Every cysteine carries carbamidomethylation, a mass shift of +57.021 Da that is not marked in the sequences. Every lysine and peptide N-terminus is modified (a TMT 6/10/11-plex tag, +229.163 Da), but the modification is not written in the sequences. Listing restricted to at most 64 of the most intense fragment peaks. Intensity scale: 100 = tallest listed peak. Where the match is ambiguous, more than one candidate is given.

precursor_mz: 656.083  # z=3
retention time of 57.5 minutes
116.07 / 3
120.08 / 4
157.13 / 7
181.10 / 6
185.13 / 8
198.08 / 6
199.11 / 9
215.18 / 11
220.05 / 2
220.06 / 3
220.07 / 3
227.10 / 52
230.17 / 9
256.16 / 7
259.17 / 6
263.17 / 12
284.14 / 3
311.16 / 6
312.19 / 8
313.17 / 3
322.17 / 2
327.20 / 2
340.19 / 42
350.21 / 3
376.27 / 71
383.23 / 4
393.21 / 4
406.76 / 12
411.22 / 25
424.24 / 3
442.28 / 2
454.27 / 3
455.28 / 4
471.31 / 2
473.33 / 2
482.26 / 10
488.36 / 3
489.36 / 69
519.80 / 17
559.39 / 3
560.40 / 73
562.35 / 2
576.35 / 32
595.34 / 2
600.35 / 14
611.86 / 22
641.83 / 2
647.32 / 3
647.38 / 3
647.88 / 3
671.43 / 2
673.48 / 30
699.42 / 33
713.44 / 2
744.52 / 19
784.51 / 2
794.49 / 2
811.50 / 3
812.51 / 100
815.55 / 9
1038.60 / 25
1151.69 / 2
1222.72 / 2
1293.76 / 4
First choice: GLAEVLPELAAIALK
Probability: 99%
Matched intensity: 75%; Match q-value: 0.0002; Observed mass: 1965.227 Da
Peaks accounted for:
| m/z | ion |
|---|---|
| 812.51 | b6 |
| 560.40 | y3 |
| 376.27 | y1 |
| 489.36 | y2 |
| 227.10 | internal-PE |
| 340.19 | internal-LPE |
| 699.42 | b5 |
| 673.48 | y4 |
| 1038.60 | b8 |
| 411.22 | internal-PELA |
| 744.52 | y5 |
| 600.35 | b4 |
| 482.26 | internal-PELAA |
| 230.17 | intact tag |
| 815.55 | y6 |
| 199.11 | internal-PE-CO |
| 185.13 | internal-LA |
| 256.16 | internal-LAA |
| 157.13 | internal-LA-CO |
| 1293.76 | b11 |
| 671.43 | a5 |
| 1151.69 | b9 |
| 327.20 | internal-AAIA |
| 794.49 | b6-H2O |
| 784.51 | a6 |
| 471.31 | b3 |
| 1222.72 | b10 |
| 322.17 | internal-LPE-H2O |
| 595.34 | internal-PELAAI |

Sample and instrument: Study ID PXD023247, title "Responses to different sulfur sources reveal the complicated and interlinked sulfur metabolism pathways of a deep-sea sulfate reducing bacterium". Sample organism: Oceanidesulfovibrio marinus. Sample conditions: run type: fraction series; strain: CS1; material: cells. Digestion was done with trypsin. Fragmentation by HCD; spectra measured on Q Exactive Plus.